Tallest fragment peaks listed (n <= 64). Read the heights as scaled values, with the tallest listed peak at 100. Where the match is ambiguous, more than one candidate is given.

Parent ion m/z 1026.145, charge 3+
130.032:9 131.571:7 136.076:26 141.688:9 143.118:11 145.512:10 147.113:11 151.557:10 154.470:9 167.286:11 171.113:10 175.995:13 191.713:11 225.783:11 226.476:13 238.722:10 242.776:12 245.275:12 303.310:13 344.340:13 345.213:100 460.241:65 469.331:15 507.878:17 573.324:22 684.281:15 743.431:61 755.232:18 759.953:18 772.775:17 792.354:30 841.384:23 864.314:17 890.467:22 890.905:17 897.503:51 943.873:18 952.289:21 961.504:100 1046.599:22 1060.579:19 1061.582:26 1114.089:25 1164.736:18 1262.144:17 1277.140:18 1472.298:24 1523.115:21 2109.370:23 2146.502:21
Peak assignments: 147.113 (y1 +K), 345.213 (y3 +PT), 460.241 (y4 +D), 573.324 (y5 +L), 743.431 (y7 +GI), 890.467 (y8 +M(+15.99)), 961.504 (y9 +A), 1060.579 (y10 +V), 171.113 (b2 +VA), 792.354 (b8), 897.503 (y9-64), 143.118 (a2), 136.076 (immonium Y)
Best candidate: VAEGTGNYGYNAANGEYGDLVAM(+15.99)GILDPTK
Assignment confidence: 0.90
Modified residues: oxidation on M23; Theoretical neutral mass: 3075.4131 Da; Matched intensity: 47%; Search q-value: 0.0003; From protein: Chaperonin GroEL (groEL, A0A2K8U353); Protein positions: 469-498; Organism: Candidatus Thiodictyon; Order not fixed by the main ion series: V1-A2, E3-Y8, G9-L20, G24-I25, P28-T29

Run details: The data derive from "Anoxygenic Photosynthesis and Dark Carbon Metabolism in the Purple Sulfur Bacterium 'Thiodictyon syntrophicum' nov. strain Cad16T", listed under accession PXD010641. Sample origin: Candidatus Thiodictyon syntrophicum str. Cad16. The sample: strain: Cad16T; genome: GCA_002813775.1; material: cells from in situ dialysis bag culture; medium: autotrophic Pfennig's medium II; setting: Lake Cadagno chemocline, in situ. For digestion, trypsin was used. The instrument was Q Exactive, and the fragmentation method was HCD.